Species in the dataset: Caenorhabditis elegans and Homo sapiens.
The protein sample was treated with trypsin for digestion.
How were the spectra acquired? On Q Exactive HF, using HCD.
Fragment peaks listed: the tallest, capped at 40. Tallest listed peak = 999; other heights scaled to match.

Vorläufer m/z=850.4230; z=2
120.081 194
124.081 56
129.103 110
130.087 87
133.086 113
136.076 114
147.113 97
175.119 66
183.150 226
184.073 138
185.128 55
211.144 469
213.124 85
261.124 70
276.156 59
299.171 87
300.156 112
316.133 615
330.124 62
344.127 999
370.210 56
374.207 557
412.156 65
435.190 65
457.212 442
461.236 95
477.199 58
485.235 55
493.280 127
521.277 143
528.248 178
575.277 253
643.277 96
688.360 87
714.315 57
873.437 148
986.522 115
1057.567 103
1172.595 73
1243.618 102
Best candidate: M(+15.99)N(-17.03)VLADALNAINNAEK
Probability: 75%
Neutral mass: 1698.831 Da
Fragment matches: 344.127 (b3); 316.133 (a3); 457.212 (b4); 575.277 (y5); 528.248 (b5); 873.437 (y8); 986.522 (y9); 300.156 (internal LAD); 129.103 (y1-18); 1057.567 (y10); 1243.618 (y12); 147.113 (y1); 643.277 (b6); 461.236 (y4); 299.171 (internal ALN); 688.360 (y6); 130.087 (y1-17); 1172.595 (y11); 276.156 (y2); 714.315 (b7); 370.210 (internal ALNA); 185.128 (internal LA)